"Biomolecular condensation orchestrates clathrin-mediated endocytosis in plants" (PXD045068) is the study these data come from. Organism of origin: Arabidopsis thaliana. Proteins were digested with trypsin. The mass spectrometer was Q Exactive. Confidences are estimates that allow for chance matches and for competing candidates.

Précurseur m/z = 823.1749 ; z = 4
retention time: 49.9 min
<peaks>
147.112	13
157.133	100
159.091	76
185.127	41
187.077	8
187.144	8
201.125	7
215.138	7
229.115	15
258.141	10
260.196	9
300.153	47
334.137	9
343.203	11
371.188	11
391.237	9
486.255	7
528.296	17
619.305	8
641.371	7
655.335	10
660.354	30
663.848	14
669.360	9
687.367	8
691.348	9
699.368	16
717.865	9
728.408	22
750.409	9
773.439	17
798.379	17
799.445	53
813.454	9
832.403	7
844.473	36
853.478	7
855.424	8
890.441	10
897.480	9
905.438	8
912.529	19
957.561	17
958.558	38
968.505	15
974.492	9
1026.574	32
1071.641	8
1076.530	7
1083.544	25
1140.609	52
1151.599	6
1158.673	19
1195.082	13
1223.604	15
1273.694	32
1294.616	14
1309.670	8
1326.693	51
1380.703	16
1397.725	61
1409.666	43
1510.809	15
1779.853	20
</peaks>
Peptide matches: {"ALDAFTLAVHLDPDNWLAWNNIASLHMIK": "99%"}
Modified residues: none; Molecular formula: C152H229N39O41S; Bonds covered: 17 of 28; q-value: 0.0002; Measured neutral mass: 3288.670 Da; Order not fixed by the main ion series: A1-L2, F5-T6, L7-W16
Fragment annotation:
<peaks>
147.112	13 = y1
157.133	100 = a2
159.091	76 = Imm-W
185.127	41 = b2
187.077	8 = ?
187.144	8 = internal-TL-CO
201.125	7 = ?
215.138	7 = internal-TL
229.115	15 = internal-LD
258.141	10 = ?
260.196	9 = y2
300.153	47 = b3
334.137	9 = internal-DAF
343.203	11 = ?
371.188	11 = b4
391.237	9 = y3
486.255	7 = ?
528.296	17 = y4
619.305	8 = b6
641.371	7 = y5
655.335	10 = y11-NH3²⁺
660.354	30 = ?
663.848	14 = y11²⁺
669.360	9 = ?
687.367	8 = ?
691.348	9 = ?
699.368	16 = y12²⁺
717.865	9 = ?
728.408	22 = y6
750.409	9 = ?
773.439	17 = ?
798.379	17 = ?
799.445	53 = y7
813.454	9 = ?
832.403	7 = ?
844.473	36 = ?
853.478	7 = ?
855.424	8 = ?
890.441	10 = b16²⁺
897.480	9 = ?
905.438	8 = ?
912.529	19 = y8
957.561	17 = ?
958.558	38 = ?
968.505	15 = ?
974.492	9 = ?
1026.574	32 = y9
1071.641	8 = ?
1076.530	7 = ?
1083.544	25 = ?
1140.609	52 = y10
1151.599	6 = ?
1158.673	19 = ?
1195.082	13 = ?
1223.604	15 = ?
1273.694	32 = ?
1294.616	14 = ?
1309.670	8 = y11-NH3
1326.693	51 = y11
1380.703	16 = y12-NH3
1397.725	61 = y12
1409.666	43 = ?
1510.809	15 = y13
1779.853	20 = b16
</peaks>